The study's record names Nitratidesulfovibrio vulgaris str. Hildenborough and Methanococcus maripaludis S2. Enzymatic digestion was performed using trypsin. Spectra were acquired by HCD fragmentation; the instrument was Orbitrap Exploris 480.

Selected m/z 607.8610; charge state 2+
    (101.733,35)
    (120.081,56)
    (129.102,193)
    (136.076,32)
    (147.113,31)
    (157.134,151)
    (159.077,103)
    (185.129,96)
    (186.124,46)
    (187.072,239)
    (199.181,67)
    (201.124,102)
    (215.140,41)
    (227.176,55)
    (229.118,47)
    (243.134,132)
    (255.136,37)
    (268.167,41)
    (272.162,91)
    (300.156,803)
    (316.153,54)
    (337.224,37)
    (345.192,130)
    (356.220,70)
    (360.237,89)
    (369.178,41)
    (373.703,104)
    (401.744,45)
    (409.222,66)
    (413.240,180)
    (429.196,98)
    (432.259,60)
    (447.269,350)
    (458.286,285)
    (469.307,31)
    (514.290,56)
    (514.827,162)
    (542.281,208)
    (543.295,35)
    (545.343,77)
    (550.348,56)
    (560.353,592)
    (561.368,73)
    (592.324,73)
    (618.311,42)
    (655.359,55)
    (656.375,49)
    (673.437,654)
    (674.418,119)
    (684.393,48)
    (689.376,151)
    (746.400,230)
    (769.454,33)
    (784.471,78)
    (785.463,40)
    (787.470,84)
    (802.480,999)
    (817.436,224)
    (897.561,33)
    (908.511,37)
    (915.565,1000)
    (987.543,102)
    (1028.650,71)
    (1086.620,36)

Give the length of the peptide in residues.
11 amino acid residues.

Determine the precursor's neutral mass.
1213.707 Da, found by subtracting 1.00728 from the m/z and multiplying the difference by 2.

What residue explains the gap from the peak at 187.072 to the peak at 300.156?
The gap amounts to 113.084; the matching residue is leucine or isoleucine (L/I) at residue mass 113.084.

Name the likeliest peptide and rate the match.
DAILEILSGRK - 99%

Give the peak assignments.
y(1)-H2O: 129.102
y(1): 147.113
int AI-CO: 157.134
a(2): 159.077
int AI: 185.129
b(2): 187.072
int IL-CO: 199.181
int LS: 201.124
int LE-CO: 215.140
int IL: 227.176
int LE: 243.134
a(3): 272.162
b(3): 300.156
y(6)++: 337.224
int ILE: 356.220
y(3): 360.237
y(7)++: 401.744
b(4): 413.240
y(4): 447.269
y(8)++: 458.286
int ILEI: 469.307
a(5): 514.290
y(9)++: 514.827
b(5): 542.281
y(10)++: 550.348
y(5): 560.353
y(6): 673.437
y(7)-H2O: 784.471
y(7): 802.480
y(8)-H2O: 897.561
y(8): 915.565
y(9): 1028.650

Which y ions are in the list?
y1, y3, y4, y5, y6, y7, y8, y9 and y10.

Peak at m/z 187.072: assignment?
m/z 187.072, ion b(2), the first 2 residues (DA), charge 1+.

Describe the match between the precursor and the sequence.
The computed m/z is 607.8588; the error is therefore +3.6 ppm.